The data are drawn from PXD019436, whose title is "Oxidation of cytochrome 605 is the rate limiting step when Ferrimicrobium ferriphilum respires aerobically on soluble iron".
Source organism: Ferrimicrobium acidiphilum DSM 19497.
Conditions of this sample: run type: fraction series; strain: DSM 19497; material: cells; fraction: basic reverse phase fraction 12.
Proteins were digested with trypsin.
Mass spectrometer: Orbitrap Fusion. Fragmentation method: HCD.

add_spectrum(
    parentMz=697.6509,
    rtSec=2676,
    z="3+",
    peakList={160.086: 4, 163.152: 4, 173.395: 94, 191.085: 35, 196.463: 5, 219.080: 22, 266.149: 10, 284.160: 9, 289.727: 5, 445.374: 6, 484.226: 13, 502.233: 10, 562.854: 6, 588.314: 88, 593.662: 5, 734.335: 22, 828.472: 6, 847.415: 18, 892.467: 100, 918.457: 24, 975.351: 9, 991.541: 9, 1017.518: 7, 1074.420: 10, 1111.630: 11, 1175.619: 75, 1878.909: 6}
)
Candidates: {"DQGELSDDDVVAIDVESER": 0.90}
Mods: none
Formula: C84H135N23O39
Calculated monoisotopic mass: 2089.9288 Da
Precursor error: +1.0 ppm
Explained intensity: 16%
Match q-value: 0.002
Protein: 2-oxoisovalerate dehydrogenase subunit alpha (bkdA, A0A0D8FVA3)
Species: Ferrimicrobium acidiphilum
Neutral mass: 2089.931 Da
Residues the ladder does not order: D1-D9, D14-R19
Peaks accounted for: 734.335: y6 | 847.415: y7 +I | 918.457: y8 +A | 1017.518: y9 +V | 975.351: b9 | 1074.420: b10 +V | 502.233: y4-H2O